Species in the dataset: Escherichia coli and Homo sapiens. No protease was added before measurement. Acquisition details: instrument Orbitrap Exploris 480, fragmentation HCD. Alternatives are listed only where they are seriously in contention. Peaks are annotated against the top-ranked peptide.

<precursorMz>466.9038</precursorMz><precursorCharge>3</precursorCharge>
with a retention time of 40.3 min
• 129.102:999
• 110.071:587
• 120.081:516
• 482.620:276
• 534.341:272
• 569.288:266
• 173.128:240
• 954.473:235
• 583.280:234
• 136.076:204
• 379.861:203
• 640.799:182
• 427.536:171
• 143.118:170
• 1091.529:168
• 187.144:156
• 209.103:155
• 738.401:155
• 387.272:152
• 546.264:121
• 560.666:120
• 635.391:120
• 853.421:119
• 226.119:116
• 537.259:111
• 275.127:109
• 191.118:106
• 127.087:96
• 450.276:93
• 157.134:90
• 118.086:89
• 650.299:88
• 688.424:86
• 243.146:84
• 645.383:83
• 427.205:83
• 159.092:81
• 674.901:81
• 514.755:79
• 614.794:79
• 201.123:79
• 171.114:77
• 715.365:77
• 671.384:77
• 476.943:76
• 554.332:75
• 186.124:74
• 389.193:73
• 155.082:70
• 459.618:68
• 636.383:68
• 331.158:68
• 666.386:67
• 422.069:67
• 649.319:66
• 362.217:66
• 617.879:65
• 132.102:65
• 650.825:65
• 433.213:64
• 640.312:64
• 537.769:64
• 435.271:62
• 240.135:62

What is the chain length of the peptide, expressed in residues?
Length: 12 residues.

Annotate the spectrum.
110.071 imm. H, 120.081 imm. F, 534.341 y4, 954.473 y8, 143.118 a2, 1091.529 y9, 738.401 y6, 387.272 y3, 546.264 y9++, 635.391 y5, 853.421 y7, 537.259 y9-H2O++, 118.086 y1, 614.794 y10++, 171.114 b2, 331.158 b6++

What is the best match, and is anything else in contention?
VAHHTDCTFIRV
Chance of being right: 99%

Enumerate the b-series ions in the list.
b2 and b6.